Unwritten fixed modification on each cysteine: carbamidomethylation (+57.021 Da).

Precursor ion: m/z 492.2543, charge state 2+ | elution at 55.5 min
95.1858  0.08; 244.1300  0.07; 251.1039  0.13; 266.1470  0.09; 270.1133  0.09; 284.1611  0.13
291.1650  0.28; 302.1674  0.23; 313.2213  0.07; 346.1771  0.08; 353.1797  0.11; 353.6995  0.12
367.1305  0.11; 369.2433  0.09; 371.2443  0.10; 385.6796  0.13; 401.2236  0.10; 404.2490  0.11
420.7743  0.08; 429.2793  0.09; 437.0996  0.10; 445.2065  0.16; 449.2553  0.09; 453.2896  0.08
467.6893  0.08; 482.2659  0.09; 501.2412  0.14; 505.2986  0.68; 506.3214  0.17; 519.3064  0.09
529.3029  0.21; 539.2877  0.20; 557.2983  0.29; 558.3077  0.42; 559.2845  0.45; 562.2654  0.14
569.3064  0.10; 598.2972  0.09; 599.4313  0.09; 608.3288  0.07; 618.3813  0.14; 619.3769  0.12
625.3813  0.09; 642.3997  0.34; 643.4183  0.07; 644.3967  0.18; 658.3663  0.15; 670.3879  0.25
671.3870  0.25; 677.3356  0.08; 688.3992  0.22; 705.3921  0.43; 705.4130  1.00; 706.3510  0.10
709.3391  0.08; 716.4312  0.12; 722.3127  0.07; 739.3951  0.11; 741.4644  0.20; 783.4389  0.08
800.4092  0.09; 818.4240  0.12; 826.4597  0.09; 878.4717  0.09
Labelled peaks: {"291.1650": "y_3", "404.2490": "y_4", "505.2986": "y_5", "618.3813": "y_6", "705.4130": "y_7", "251.1039": "a_2"}
Candidate peptides:
1. DYSLTISGK (99%)
Modifications: none | Chemical formula: C43H70N10O16 | Calculated monoisotopic mass: 982.4971 Da | Error: -3.1 ppm | Intensity explained: 22% | Organism: Schizosaccharomyces pombe

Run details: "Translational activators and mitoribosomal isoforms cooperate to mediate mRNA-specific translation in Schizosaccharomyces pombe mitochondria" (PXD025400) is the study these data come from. organism=Schizosaccharomyces pombe 927. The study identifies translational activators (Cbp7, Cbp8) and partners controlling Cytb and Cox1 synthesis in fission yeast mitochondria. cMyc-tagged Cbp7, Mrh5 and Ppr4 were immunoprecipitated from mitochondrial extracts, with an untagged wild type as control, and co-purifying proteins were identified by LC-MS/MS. The sample: material: mitochondria; extract: anti-cMyc immunoprecipitate. Digestion was done with trypsin. Run on timsTOF Pro.